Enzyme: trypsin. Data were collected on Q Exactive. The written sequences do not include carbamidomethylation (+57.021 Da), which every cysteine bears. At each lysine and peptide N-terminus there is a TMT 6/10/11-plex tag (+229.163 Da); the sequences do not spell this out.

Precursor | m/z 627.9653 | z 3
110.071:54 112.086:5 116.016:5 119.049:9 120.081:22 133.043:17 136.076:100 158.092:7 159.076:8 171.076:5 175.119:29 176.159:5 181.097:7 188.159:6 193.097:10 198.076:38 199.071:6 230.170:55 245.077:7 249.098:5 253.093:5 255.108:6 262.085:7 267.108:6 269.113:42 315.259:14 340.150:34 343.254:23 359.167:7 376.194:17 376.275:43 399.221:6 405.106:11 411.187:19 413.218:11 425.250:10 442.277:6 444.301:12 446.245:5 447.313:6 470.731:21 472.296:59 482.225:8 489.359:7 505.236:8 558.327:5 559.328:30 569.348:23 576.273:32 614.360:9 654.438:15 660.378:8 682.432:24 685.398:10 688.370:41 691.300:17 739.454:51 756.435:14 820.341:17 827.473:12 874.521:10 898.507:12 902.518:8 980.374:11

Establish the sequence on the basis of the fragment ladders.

Since the precursor at m/z 627.9653 has charge 3+, its neutral mass is 1880.874 Da.

y series read C-terminus first; origin at water plus a proton (19.018):
y1 175.119: +156.101 = R
y3 376.194: +201.075 = a gap that may be N + S (this step gives no order)
y4 505.236: +129.042 = E
y5 576.273: +71.037 = A
y6 691.300: +115.027 = D
y7 820.341: +129.041 = E
y8 980.374: +160.033 = C(+57.02)
From the end of the y ladder to the whole peptide (MH+): 901.51 = unidentified residues

b ladder, starting at 1.007 for a proton, read from the N-terminus:
b1 343.254: +342.247 = L/I with the terminal +229.16
b2 472.296: +129.042 = E
b3 569.348: +97.052 = P
b4 682.432: +113.084 = L/I
b5 739.454: +57.022 = G
b6 902.518: +163.064 = Y

These steps get as far as LEPLGYCEDAE<201.075>R, leaving the gaps open. Each L may be isoleucine.

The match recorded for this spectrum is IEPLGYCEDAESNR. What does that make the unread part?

- SN: calculated 201.075, observed 201.075
Its calculated mass is 1880.878 Da, and the precursor gives 1880.874.

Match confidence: 99%
Ion assignments:
112.086 → imm R-NH3
133.043 → imm C(cam)
136.076 → imm Y
158.092 → y1-NH3
175.119 → y1
230.170 → cleaved tag
245.077 → internal ED
315.259 → a1
343.254 → b1
359.167 → y3-NH3
376.194 → y3
405.106 → internal CED
444.301 → a2
472.296 → b2
505.236 → y4
569.348 → b3
576.273 → y5
654.438 → a4
682.432 → b4
691.300 → y6
739.454 → b5
820.341 → y7
874.521 → a6
902.518 → b6
980.374 → y8